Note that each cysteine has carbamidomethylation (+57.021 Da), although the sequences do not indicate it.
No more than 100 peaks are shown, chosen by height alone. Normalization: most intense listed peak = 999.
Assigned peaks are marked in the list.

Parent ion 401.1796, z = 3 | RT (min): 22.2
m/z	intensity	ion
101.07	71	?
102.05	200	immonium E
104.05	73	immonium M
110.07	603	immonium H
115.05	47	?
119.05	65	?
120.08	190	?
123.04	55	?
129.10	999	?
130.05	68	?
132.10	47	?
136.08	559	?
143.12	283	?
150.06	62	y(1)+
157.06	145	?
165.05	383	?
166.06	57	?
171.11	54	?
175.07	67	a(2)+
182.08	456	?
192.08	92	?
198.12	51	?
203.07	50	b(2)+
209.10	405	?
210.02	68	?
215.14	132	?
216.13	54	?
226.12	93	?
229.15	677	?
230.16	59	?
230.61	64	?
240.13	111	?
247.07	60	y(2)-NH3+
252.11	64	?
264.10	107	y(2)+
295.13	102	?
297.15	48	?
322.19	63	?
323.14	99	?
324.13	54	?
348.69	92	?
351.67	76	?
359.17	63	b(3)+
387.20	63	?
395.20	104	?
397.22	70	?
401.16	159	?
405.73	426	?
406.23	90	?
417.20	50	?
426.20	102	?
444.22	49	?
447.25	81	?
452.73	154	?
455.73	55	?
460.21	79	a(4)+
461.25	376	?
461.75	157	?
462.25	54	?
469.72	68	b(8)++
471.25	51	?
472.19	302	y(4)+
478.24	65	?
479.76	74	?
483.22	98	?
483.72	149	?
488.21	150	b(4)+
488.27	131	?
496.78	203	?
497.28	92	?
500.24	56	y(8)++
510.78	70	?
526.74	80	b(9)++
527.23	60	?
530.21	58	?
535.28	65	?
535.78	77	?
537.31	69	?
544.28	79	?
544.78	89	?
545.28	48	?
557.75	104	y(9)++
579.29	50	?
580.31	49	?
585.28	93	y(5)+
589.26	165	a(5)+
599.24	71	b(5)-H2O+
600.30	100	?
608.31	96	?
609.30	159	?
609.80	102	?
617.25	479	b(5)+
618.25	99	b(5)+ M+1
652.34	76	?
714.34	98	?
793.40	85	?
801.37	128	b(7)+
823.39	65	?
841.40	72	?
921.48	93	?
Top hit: SDREEIAHNM
Certainty: very strong, 99%
Elemental formula: C47H76N16O19S | Precursor mass error: -2.0 ppm | Bond coverage: 9 of 9 | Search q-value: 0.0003 | Neutral mass: 1200.517 Da | Peptide ends: one end was not made by the enzyme | Stretches of unproven order: none

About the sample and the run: The specimen is from Homo sapiens. Conditions of this sample: material: prefrontal cortex, sarkosyl-insoluble filament extract; clinical group: FTLD-TDP type C; extract: sarkosyl-insoluble, chymotrypsin digest; fraction: 1. For digestion, chymotrypsin was used. Instrument and fragmentation method: Q Exactive Plus, HCD.